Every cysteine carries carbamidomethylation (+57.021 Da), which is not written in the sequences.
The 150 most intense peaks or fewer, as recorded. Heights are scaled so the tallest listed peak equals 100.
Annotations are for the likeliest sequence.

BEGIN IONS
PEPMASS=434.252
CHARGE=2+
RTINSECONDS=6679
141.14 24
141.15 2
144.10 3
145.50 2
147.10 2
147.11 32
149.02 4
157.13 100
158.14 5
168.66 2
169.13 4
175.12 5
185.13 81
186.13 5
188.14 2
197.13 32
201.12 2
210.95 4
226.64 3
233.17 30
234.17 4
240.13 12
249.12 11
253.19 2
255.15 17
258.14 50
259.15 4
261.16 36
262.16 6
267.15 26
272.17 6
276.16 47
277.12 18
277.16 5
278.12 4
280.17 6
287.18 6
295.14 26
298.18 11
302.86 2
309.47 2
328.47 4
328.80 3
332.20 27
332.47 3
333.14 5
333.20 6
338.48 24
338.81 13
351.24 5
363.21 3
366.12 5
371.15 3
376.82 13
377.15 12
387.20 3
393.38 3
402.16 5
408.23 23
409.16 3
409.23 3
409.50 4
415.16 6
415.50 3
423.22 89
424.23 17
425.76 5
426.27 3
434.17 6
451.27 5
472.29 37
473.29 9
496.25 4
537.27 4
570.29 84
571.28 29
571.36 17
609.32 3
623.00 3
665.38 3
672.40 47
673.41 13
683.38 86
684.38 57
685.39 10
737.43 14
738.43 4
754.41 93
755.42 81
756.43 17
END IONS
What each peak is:
y1	147.11
y2	276.16
y3	423.22
y4	570.29
y5	683.38
y6	754.41
b2	185.13
y2-18	258.14
a2	157.13
internal LF-28	233.17
internal FE-28	249.12
internal LF	261.16
internal FF-28	267.15
internal FE	277.12
internal FF	295.14
internal ALF	332.20
internal LFF	408.23
internal LFFE	537.27
a2 M+1	158.14
b2 M+1	186.13
internal LF-28 M+1	234.17
y2-18 M+1	259.15
internal LF M+1	262.16
y2 M+1	277.16
internal FE M+1	278.12
internal ALF M+1	333.20
internal LFF M+1	409.23
y3 M+1	424.23
y5 M+1	684.38
y5 M+2	685.39
Sequence: LALFFEK
Confidence: secure
Mods: none
Elemental formula: C44H66N8O10
Matched intensity: 63%
Protein: Nucleoside diphosphate kinase (ndk, Q6MGU4)
Protein positions: 129-135
Termini: one end was not made by the enzyme

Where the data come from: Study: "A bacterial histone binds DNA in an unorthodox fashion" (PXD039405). The proteins had been digested by trypsin. Peptides were fragmented with HCD.